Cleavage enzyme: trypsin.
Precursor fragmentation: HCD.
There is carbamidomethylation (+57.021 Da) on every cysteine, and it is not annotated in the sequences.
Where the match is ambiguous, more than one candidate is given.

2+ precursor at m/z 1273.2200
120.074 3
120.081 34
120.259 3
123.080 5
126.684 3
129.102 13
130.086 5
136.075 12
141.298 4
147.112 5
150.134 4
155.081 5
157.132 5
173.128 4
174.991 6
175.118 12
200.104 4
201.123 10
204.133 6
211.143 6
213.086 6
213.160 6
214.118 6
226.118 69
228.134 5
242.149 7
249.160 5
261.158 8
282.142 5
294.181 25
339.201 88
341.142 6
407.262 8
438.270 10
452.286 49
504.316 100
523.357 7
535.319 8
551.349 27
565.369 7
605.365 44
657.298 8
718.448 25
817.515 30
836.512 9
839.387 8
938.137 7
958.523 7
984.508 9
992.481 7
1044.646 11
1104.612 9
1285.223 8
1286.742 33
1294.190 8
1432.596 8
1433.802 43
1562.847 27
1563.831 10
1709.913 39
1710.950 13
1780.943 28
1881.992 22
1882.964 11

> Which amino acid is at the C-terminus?
That is lysine (K).

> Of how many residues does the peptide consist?
Residue count: 24.

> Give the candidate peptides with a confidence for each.
VLPQLLTAFEFGNAGAVVLTPLFK, secure, 99%

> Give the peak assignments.
504.316 is y4+; 339.201 is int(LPQ); 226.118 is int(PQ); 452.286 is int(LPQL); 605.365 is y5+; 1433.802 is y14+; 1709.913 is y16+; 120.081 is immonium F; 1286.742 is y13+; 817.515 is y7+; 1780.943 is y17+; 1562.847 is y15+; 551.349 is b5+; 718.448 is y6+; 294.181 is y2+; 1881.992 is y18+; 129.102 is y1-H2O+; 1044.646 is y10+; 438.270 is b4+; 836.512 is b8+; 261.158 is int(LF); 407.262 is y3+; 242.149 is int(QL); 523.357 is a5+; 213.160 is b2+; 211.143 is int(LP); 228.134 is int(GAV); 130.086 is y1-NH3+; 147.112 is y1+; 200.104 is int(AGA)

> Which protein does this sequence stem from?
N-terminal kinase-like protein (SCYL1, Q96KG9), residues 313 to 336.